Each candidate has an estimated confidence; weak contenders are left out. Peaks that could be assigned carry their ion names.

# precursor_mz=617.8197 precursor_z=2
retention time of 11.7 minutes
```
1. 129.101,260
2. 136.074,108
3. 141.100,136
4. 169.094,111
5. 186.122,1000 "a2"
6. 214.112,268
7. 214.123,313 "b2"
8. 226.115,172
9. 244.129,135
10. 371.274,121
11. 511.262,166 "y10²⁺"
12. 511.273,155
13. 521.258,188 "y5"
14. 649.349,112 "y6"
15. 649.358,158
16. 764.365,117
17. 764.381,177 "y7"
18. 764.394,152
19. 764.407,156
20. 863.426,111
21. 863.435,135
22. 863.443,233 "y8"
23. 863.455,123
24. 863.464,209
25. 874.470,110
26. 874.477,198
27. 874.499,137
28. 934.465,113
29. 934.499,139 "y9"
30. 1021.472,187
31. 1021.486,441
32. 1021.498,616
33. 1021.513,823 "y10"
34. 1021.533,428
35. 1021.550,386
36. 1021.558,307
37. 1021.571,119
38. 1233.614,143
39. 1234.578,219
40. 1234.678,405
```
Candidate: NVSAVDKSTGKE - 99%
Modifications: none | Elemental formula: C50H87N15O21 | Calculated monoisotopic mass: 1233.6201 Da | Precursor mass error: +3.8 ppm | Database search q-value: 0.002

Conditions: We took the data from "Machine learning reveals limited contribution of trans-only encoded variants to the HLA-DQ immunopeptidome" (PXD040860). In terms of species, the sample is from Homo sapiens. Conditions of this sample: run type: fraction series; strain: IHW09060; material: HLA-homozygous B lymphoblastoid cells; medium: RPMI with 15% fetal bovine serum and sodium pyruvate; extract: HLA-DQ-bound peptides (SPVL3 antibody affinity eluate); fraction: RP-HPLC fraction 19. The peptides were analyzed without enzymatic digestion. Run on TripleTOF 5600.